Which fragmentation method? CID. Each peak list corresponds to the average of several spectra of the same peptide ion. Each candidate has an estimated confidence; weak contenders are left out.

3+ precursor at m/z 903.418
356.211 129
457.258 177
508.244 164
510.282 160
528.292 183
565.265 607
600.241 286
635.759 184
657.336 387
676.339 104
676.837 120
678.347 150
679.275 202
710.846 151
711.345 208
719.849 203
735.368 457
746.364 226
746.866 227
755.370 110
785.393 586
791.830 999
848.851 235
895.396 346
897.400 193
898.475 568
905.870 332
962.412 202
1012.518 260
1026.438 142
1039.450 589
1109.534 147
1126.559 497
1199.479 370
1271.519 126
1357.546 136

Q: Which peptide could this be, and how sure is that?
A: LELTAEQINNPQSAC[Carbamidomethyl]GSC[Carbamidomethyl]GLGDAFR
Estimated probability: 0.99

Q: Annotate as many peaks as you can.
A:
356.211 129 b3
457.258 177 b4
508.244 164 y4
510.282 160 b5-H2O
528.292 183 b5
565.265 607 y5
600.241 286 y11++
635.759 184 y12++
657.336 387 b6
676.339 104 unknown
676.837 120 unknown
678.347 150 y6
679.275 202 y13++
710.846 151 unknown
711.345 208 unknown
719.849 203 unknown
735.368 457 y7
746.364 226 unknown
746.866 227 unknown
755.370 110 unknown
785.393 586 b7
791.830 999 y15++
848.851 235 y16++
895.396 346 y8
897.400 193 precursor-H2O+++
898.475 568 b8
905.870 332 y17++
962.412 202 y18++
1012.518 260 b9
1026.438 142 y19++
1039.450 589 y10
1109.534 147 b10-NH3
1126.559 497 b10
1199.479 370 y11
1271.519 126 unknown
1357.546 136 y13

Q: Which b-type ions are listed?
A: b3, b4, b5, b6, b7, b8, b9 and b10.